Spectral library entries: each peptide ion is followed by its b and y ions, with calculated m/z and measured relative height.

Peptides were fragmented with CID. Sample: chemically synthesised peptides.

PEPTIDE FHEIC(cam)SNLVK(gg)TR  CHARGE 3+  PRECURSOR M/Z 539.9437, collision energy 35
175.119 (0.050) (y1)
259.656 (0.040) (y3 2+)
276.167 (0.200) (y2)
285.135 (0.150) (b2)
309.190 (0.160) (y4 2+)
344.150 (0.020) (b5 2+)
365.732 (0.100) (y5 2+)
387.666 (0.020) (b6 2+)
414.177 (0.070) (b3)
422.754 (0.070) (y6 2+)
444.687 (0.190) (b7 2+)
466.270 (0.050) (y7 2+)
501.229 (0.850) (b8 2+)
518.305 (1.000) (y3)
527.261 (0.170) (b4)
546.285 (0.030) (y8 2+)
550.763 (0.050) (b9 2+)
602.827 (0.100) (y9 2+)
617.373 (0.870) (y4)
667.348 (0.250) (y10 2+)
671.832 (0.110) (b10 2+)
687.292 (0.150) (b5)
722.356 (0.050) (b11 2+)
730.457 (0.150) (y5)
735.878 (0.040) (y11 2+)
774.324 (0.030) (b6)
844.500 (0.030) (y6)
888.367 (0.240) (b7)
931.532 (0.020) (y7)
1001.451 (0.200) (b8)
1100.519 (0.030) (b9)

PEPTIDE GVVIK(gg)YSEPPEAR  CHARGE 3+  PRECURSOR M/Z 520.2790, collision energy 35
157.097 (0.020) (b2)
175.119 (0.010) (y1)
236.629 (0.040) (y4 2+)
246.156 (0.050) (y2)
256.166 (0.120) (b3)
285.156 (1.000) (y5 2+)
349.677 (0.020) (y6 2+)
369.250 (0.080) (b4)
375.199 (0.020) (y3)
393.193 (0.050) (y7 2+)
431.245 (0.040) (b7 2+)
472.251 (0.200) (y4)
474.725 (0.200) (y8 2+)
495.766 (0.770) (b8 2+)
544.293 (0.050) (b9 2+)
569.304 (0.800) (y5)
595.794 (0.360) (y9 2+)
611.388 (0.100) (b5)
652.336 (0.610) (y10 2+)
657.340 (0.050) (b11 2+)
692.859 (0.070) (b12 2+)
698.347 (0.060) (y6)
701.870 (0.910) (y11 2+)
774.451 (0.040) (b6)
785.379 (0.020) (y7)
861.483 (0.040) (b7)
990.525 (0.260) (b8)

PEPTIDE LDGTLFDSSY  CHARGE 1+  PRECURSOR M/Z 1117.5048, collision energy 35
356.145 (0.043) (y3)
387.187 (0.101) (b4)
471.172 (0.101) (y4)
500.271 (0.203) (b5)
618.241 (0.565) (y5)
647.340 (0.449) (b6)
731.325 (0.319) (y6)
762.367 (1.000) (b7)
832.372 (0.087) (y7)
849.399 (0.652) (b8)
889.394 (0.333) (y8)
936.431 (0.985) (b9)
1004.421 (0.072) (y9)

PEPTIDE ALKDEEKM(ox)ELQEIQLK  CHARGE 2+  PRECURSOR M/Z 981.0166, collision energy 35
313.223 (0.071) (b3)
388.255 (0.393) (y3)
428.250 (0.339) (b4)
481.237 (0.036) (b8 2+)
500.787 (0.036) (y8 2+)
501.340 (0.607) (y4)
545.758 (0.036) (b9 2+)
557.293 (0.268) (b5)
602.300 (0.036) (b10 2+)
630.382 (0.607) (y5)
638.352 (0.036) (y10 2+)
666.329 (0.107) (b11 2+)
686.336 (0.786) (b6)
702.874 (0.036) (y11 2+)
730.851 (0.089) (b12 2+)
758.441 (0.518) (y6)
767.395 (0.107) (y12 2+)
787.393 (0.214) (b13 2+)
814.430 (0.857) (b7)
824.909 (0.447) (y13 2+)
851.422 (0.625) (b14 2+)
871.525 (0.607) (y7)
888.956 (0.500) (y14 2+)
907.964 (1.000) (b15 2+)
945.498 (0.303) (y15 2+)
961.466 (0.125) (b8)
1000.567 (0.518) (y8)
1090.509 (0.339) (b9)
1147.603 (0.607) (y9)
1203.593 (0.500) (b10)
1275.698 (0.518) (y10)
1331.651 (0.464) (b11)
1404.740 (0.339) (y11)
1460.694 (0.393) (b12)
1533.783 (0.250) (y12)
1573.778 (0.714) (b13)
1648.810 (0.161) (y13)
1701.836 (0.143) (b14)

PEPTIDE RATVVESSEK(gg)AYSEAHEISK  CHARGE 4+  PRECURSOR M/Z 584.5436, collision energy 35
228.146 (0.030) (b2)
228.794 (0.050) (y6 3+)
234.145 (0.080) (y2)
264.169 (0.060) (b5 2+)
271.808 (0.010) (y7 3+)
300.819 (0.030) (y8 3+)
307.169 (0.100) (y5 2+)
329.193 (0.150) (b3)
342.687 (0.260) (y6 2+)
347.229 (0.090) (y3)
355.173 (0.030) (y9 3+)
372.206 (0.100) (b7 2+)
378.852 (0.010) (y10 3+)
401.211 (0.040) (b10 3+)
407.209 (0.060) (y7 2+)
415.722 (0.030) (b8 2+)
424.890 (0.060) (b11 3+)
428.262 (0.770) (b4)
450.725 (0.240) (y8 2+)
459.565 (0.180) (y11 3+)
476.271 (0.160) (y4)
479.244 (0.050) (b12 3+)
480.243 (0.030) (b9 2+)
502.579 (0.160) (y12 3+)
508.255 (0.060) (b13 3+)
527.330 (1.000) (b5)
531.590 (0.320) (y13 3+)
532.256 (0.600) (y9 2+)
551.269 (0.120) (b14 3+)
560.601 (0.860) (y14 3+)
567.775 (0.680) (y10 2+)
601.312 (0.070) (b10 2+)
603.615 (0.100) (y15 3+)
613.330 (0.260) (y5)
620.634 (0.040) (b16 3+)
636.831 (0.220) (b11 2+)
656.373 (0.820) (b6)
663.648 (0.120) (b17 3+)
669.660 (0.050) (y17 3+)
684.367 (0.210) (y6)
688.844 (0.710) (y11 2+)
701.343 (0.120) (b18 3+)
703.343 (0.060) (y18 3+)
718.362 (0.140) (b12 2+)
727.022 (0.070) (y19 3+)
730.354 (0.100) (b19 3+)
743.405 (0.270) (b7)
753.365 (0.160) (y12 2+)
761.878 (0.070) (b13 2+)
796.881 (0.510) (y13 2+)
813.410 (0.260) (y7)
826.400 (0.120) (b14 2+)
830.437 (0.100) (b8)
840.397 (0.960) (y14 2+)
861.918 (0.030) (b15 2+)
900.442 (0.140) (y8)
904.919 (0.180) (y15 2+)
930.448 (0.010) (b16 2+)
954.453 (0.020) (y16 2+)
959.479 (0.120) (b9)
994.969 (0.020) (b17 2+)
1063.505 (0.050) (y9)
1134.543 (0.050) (y10)

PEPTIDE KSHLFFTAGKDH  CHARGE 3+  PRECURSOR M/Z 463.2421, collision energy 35
156.077 (0.188) (y1)
216.134 (0.014) (b2)
228.614 (0.029) (y4 2+)
233.642 (0.014) (b4 2+)
264.132 (0.087) (y5 2+)
271.104 (0.043) (y2)
307.176 (0.087) (b5 2+)
314.656 (0.145) (y6 2+)
353.193 (0.043) (b3)
380.711 (0.246) (b6 2+)
388.190 (0.145) (y7 2+)
399.199 (0.087) (y3)
431.235 (0.406) (b7 2+)
456.220 (0.464) (y4)
466.277 (0.014) (b4)
495.264 (0.043) (b9 2+)
518.267 (0.087) (y9 2+)
527.257 (0.362) (y5)
559.311 (0.058) (b10 2+)
586.796 (0.145) (y10 2+)
613.346 (0.116) (b5)
616.825 (0.246) (b11 2+)
628.305 (0.333) (y6)
630.312 (1.000) (y11 2+)
760.414 (0.087) (b6)
775.373 (0.087) (y7)
861.462 (0.029) (b7)
922.442 (0.029) (y8)

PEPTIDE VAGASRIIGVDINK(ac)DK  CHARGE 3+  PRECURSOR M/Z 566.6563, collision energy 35
171.113 (0.030) (b2)
228.134 (0.010) (b3)
299.171 (0.010) (b4)
328.198 (0.020) (b7 2+)
384.740 (0.050) (b8 2+)
387.703 (0.010) (y6 2+)
413.251 (0.030) (b9 2+)
432.245 (0.010) (y3)
437.237 (0.020) (y7 2+)
462.785 (0.050) (b10 2+)
465.748 (0.020) (y8 2+)
520.298 (0.060) (b11 2+)
522.290 (0.050) (y9 2+)
542.305 (0.010) (b6)
546.288 (0.080) (y4)
655.389 (0.050) (b7)
656.883 (0.020) (y11 2+)
659.372 (0.040) (y5)
700.399 (0.100) (y12 2+)
718.915 (0.020) (b14 2+)
735.917 (0.040) (y13 2+)
764.428 (1.000) (y14 2+)
768.473 (0.040) (b8)
774.399 (0.110) (y6)
776.428 (0.020) (b15 2+)
799.947 (0.280) (y15 2+)
825.494 (0.030) (b9)
873.468 (0.020) (y7)
924.562 (0.020) (b10)
930.489 (0.090) (y8)
1039.589 (0.010) (b11)

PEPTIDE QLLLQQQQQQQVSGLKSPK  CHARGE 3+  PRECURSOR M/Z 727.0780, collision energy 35
242.150 (0.050) (b2)
244.166 (0.040) (y2)
331.198 (0.100) (y3)
355.234 (0.090) (b3)
358.719 (0.110) (y7 2+)
408.253 (0.030) (y8 2+)
459.293 (0.030) (y4)
468.318 (0.040) (b4)
472.282 (0.030) (y9 2+)
536.311 (0.060) (y10 2+)
572.377 (0.030) (y5)
596.377 (0.050) (b5)
600.341 (0.100) (y11 2+)
629.398 (0.080) (y6)
664.370 (0.300) (y12 2+)
716.430 (0.210) (y7)
792.429 (0.790) (y14 2+)
815.499 (0.120) (y8)
852.494 (0.030) (b7)
856.458 (1.000) (y15 2+)
913.000 (0.730) (y16 2+)
925.018 (0.010) (b16 2+)
943.557 (0.070) (y9)
968.534 (0.020) (b17 2+)
969.542 (0.840) (y17 2+)
980.552 (0.040) (b8)
1017.061 (0.030) (b18 2+)
1026.084 (0.020) (y18 2+)
1071.616 (0.040) (y10)
1108.611 (0.010) (b9)
1199.674 (0.020) (y11)

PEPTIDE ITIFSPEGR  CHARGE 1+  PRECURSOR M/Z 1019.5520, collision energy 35
328.223 (0.049) (b3)
361.183 (0.024) (y3)
458.236 (1.000) (y4)
475.292 (0.098) (b4)
545.268 (0.732) (y5)
562.324 (0.122) (b5)
659.376 (0.073) (b6)
692.336 (0.634) (y6)
788.419 (0.342) (b7)
805.420 (0.610) (y7)
845.440 (0.146) (b8)
906.468 (0.366) (y8)